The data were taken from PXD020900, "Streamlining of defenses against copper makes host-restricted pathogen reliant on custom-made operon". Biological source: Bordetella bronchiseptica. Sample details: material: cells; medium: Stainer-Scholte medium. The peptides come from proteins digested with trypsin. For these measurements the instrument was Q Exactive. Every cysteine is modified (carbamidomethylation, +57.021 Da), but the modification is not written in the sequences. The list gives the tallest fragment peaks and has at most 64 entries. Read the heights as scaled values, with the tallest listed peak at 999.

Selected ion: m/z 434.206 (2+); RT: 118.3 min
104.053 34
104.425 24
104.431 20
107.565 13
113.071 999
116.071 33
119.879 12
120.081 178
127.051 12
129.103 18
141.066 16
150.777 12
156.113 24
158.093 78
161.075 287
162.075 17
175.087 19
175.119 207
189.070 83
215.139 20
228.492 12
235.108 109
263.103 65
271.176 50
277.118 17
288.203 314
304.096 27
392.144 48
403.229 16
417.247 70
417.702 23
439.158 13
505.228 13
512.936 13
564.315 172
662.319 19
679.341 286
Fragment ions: 175.119: y1 | 288.203: y2 | 417.247: y3 | 564.315: y4 | 679.341: y5 | 189.070: b2 | 304.096: b3 | 158.093: y1-NH3 | 271.176: y2-NH3 | 662.319: y5-NH3 | 161.075: a2 | 235.108: DF-CO internal | 263.103: DF internal | 277.118: FE internal | 392.144: DFE internal | 505.228: DFEI internal | 104.053: imm(M) | 120.081: imm(F)
ID: GMDFEIR
Probability: 99%
Calculated monoisotopic mass: 866.3956 Da; Share of listed intensity explained: 61%; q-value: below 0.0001; Observed mass: 866.397 Da